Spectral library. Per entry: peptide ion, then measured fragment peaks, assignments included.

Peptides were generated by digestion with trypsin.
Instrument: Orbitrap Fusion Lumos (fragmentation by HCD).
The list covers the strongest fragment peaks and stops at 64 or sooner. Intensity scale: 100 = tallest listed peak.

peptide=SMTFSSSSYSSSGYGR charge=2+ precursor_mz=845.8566
120.08, 23 = imm(F)
126.06, 16
129.10, 13
136.08, 13 = imm(Y)
138.06, 17
143.08, 24
147.11, 5
168.07, 6
173.13, 5
175.12, 16 = y1
178.18, 7
186.08, 4
191.09, 38 = a2
199.18, 8
201.12, 5
202.11, 5
204.09, 15
215.14, 6
216.10, 4
219.08, 30 = b2
221.13, 30 = internal TF-CO
226.08, 4
227.18, 6
231.10, 5
232.14, 12 = y2
233.10, 5 = internal MT
235.11, 5 = internal FS
243.13, 4
244.09, 6
249.12, 14 = internal TF
274.12, 4
302.12, 38 = b3-H2O
318.15, 6 = internal TFS-H2O
320.13, 27 = b3
336.16, 5 = internal TFS
395.20, 4 = y3
421.19, 7
449.19, 7 = b4-H2O
452.23, 9 = y4
536.22, 4 = b5-H2O
539.26, 11 = y5
626.29, 18 = y6
713.32, 38 = y7
720.31, 6
876.39, 33 = y8
906.41, 5
927.50, 5
931.48, 4
963.42, 41 = y9
1001.48, 6
1050.45, 50 = y10
1050.55, 4
1119.47, 9 = y11-H2O
1137.48, 67 = y11
1188.49, 7
1194.50, 4
1206.50, 11 = y12-H2O
1221.66, 4
1224.51, 100 = y12
1263.58, 4
1353.57, 5 = y13-H2O
1371.58, 35 = y13
1422.71, 6
1472.63, 21 = y14
ID confidence: 0.99

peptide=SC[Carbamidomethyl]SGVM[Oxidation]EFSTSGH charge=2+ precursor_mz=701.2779
126.06, 7
129.10, 33
130.09, 7
138.06, 9
147.11, 13
156.08, 23 = y1
173.13, 7
175.12, 10
178.17, 43
178.18, 100
183.08, 15
200.10, 31
201.12, 15
204.14, 16
212.10, 13
213.03, 10
213.10, 14 = y2
214.12, 14
220.08, 11 = a2
229.12, 9
240.13, 8
244.09, 11
244.17, 10
248.07, 24 = b2
258.15, 8
269.12, 18
287.14, 16
300.13, 15 = y3
300.16, 7
311.17, 12
315.17, 10
373.17, 9
382.21, 9
401.18, 12 = y4
426.20, 14
432.25, 7
488.21, 18 = y5
557.29, 7
572.30, 47
618.31, 15
635.28, 14 = y6
670.38, 8
683.35, 9
733.34, 14
764.32, 10 = y7
771.40, 8
846.42, 15
847.36, 17 = y8-CH4SO
883.51, 7
900.44, 11
901.45, 18
911.36, 16 = y8
917.46, 15
971.47, 8
999.51, 8
1000.51, 17
1003.45, 9 = y10-CH4SO
1067.45, 7 = y10
1090.48, 14 = y11-CH4SO
1113.61, 8
1145.57, 10
1154.48, 10 = y11
1200.63, 15
1274.62, 9
ID confidence: 0.99

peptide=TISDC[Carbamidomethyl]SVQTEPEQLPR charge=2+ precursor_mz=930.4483
126.06, 11
127.04, 6
138.06, 11
145.05, 8
163.06, 21
168.07, 14
178.17, 81
178.18, 100
186.08, 9
187.14, 5 = a2
204.09, 64
204.10, 5
215.14, 7 = b2
272.17, 18 = y2
366.14, 29
385.26, 12 = y3
528.19, 8
547.18, 8
565.19, 10
639.23, 8
644.31, 6
690.25, 6
739.41, 53 = y6
743.83, 7
745.32, 7 = b7-H2O
752.83, 5
807.85, 7
814.37, 7 = y14-H2O(2+)
823.38, 13 = y14(2+)
823.88, 18 = y14(2+) 13C
864.39, 8
866.36, 5
868.45, 11 = y7
873.38, 6 = b8-H2O
891.39, 6 = b8
893.32, 5
921.44, 5 = precursor-H2O(2+)
921.93, 10 = precursor-NH3(2+)
922.43, 15 = precursor-NH3(2+) 13C
922.91, 5
969.50, 23 = y8
974.43, 6 = b9-H2O
976.44, 7
991.46, 5
992.44, 7 = b9
1047.47, 6
1070.06, 6
1097.56, 28 = y9
1103.47, 8 = b10-H2O
1121.48, 14 = b10
1196.65, 5 = y10
1283.66, 7 = y11
1287.62, 16
1288.63, 21
1291.72, 7
1322.63, 5
1470.58, 7
1475.64, 5 = b13
1479.54, 6
1495.69, 5
1617.64, 9
1645.76, 5 = y14
2449.25, 5
2481.87, 5
ID confidence: 0.99

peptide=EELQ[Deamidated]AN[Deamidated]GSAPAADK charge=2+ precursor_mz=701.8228
120.08, 8
129.07, 6
129.10, 8 = y1-H2O
130.09, 4 = y1-NH3
147.11, 8 = y1
155.08, 6
169.10, 6 = internal AP
173.09, 17 = internal Q[Deamidated]A-CO
175.12, 4
178.17, 6
178.17, 9
178.18, 100
178.19, 4
186.12, 4
187.07, 4 = internal AN[Deamidated]
195.08, 5
201.09, 16 = internal Q[Deamidated]A
213.09, 7
215.14, 11 = internal EL-CO
217.08, 4
231.10, 27 = a2
239.10, 4
240.13, 9 = internal APA
241.08, 20 = b2-H2O
242.15, 4
243.13, 24 = internal EL
258.15, 5
259.09, 49 = b2
262.14, 9 = y2
276.16, 5
298.10, 4
308.16, 4
314.17, 5 = internal LQ[Deamidated]A
326.17, 6
330.13, 5
333.18, 11 = y3
354.17, 19 = b3-H2O
355.16, 22 = internal PAAD
357.14, 3
372.18, 7 = b3
373.17, 4
404.22, 5 = y4
424.15, 4
426.20, 3
443.21, 6 = internal ELQ[Deamidated]A
483.21, 5 = b4-H2O
483.26, 4 = y5-H2O
501.27, 80 = y5
572.31, 13 = y6
659.34, 6 = y7
663.29, 4
716.36, 34 = y8
759.35, 6
813.37, 4 = y9-H2O
831.39, 31 = y9
879.36, 7
880.36, 9
902.42, 43 = y10
1013.46, 9 = y11-H2O
1026.43, 5
1031.46, 20 = y11
1113.46, 4
1144.55, 9 = y12
1201.49, 9
ID confidence: 0.99